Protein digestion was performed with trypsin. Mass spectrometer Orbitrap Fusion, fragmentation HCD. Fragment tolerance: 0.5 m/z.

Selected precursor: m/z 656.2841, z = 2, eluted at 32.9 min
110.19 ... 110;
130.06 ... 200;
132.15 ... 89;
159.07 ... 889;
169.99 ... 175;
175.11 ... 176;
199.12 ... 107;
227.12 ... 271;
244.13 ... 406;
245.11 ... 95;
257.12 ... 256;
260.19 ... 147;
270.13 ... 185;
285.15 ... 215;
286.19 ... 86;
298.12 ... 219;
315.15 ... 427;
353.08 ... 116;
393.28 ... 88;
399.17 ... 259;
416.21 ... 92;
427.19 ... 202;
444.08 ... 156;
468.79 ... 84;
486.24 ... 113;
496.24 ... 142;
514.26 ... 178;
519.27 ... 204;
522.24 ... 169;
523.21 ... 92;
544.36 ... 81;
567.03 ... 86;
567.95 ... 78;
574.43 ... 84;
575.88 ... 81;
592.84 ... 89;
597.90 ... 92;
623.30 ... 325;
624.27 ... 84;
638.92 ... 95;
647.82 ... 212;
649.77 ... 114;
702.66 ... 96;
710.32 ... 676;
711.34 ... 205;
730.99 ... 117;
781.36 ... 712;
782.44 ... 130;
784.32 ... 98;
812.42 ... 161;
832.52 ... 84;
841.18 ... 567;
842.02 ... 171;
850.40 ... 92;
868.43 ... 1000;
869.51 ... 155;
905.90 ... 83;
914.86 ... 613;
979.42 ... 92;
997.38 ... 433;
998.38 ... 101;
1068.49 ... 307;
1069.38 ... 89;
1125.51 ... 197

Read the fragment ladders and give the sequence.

With m/z 656.2841 and charge 2+, the precursor has a neutral mass of 1310.554 Da.

In the y series, reading runs from the C-terminus and begins at water plus a proton (19.018):
y1 175.11: +156.09 = R
y3 393.28: +218.17 = tentatively A + F, or A + M(+15.99), or M + S, order unknown
y4 522.24: +128.96 = E
y5 623.30: +101.06 = T
y6 710.32: +87.02 = S
y7 781.36: +71.04 = A
y8 868.43: +87.07 = S
y9 997.38: +128.95 = E
y10 1068.49: +71.11 = A
y11 1125.51: +57.02 = G
The last y ion falls 186.05 short of MH+, which corresponds to W

The b ions, taken from the N-terminus, build up from a proton (1.007):
b2 244.13: +243.12 = tentatively D + K/Q, or E + N, or G + W, or R + S, order unknown
b3 315.15: +71.02 = A
b4 444.08: +128.93 = E

The steps fix WGAESASTE{218.17}R, where a mass stands for residues that they leave open.

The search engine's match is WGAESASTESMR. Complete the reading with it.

The gap of 218.17 is SM, calculated 218.073.
Whole peptide: calculated 1310.556 Da, measured 1310.554.

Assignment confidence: 99%
Annotated peaks: y1 +R 175.11; y3 +SM 393.28; y4 +E 522.24; y5 +T 623.30; y6 +S 710.32; y7 +A 781.36; y8 +S 868.43; y9 +E 997.38; y10 +A 1068.49; y11 +G 1125.51; b2 +WG 244.13; b3 +A 315.15; b4 +E 444.08; y8-H2O 850.40; y9-H2O 979.42; a4 416.21; y5 M+1 624.27; y6 M+1 711.34; y7 M+1 782.44; y8 M+1 869.51; y9 M+1 998.38; y10 M+1 1069.38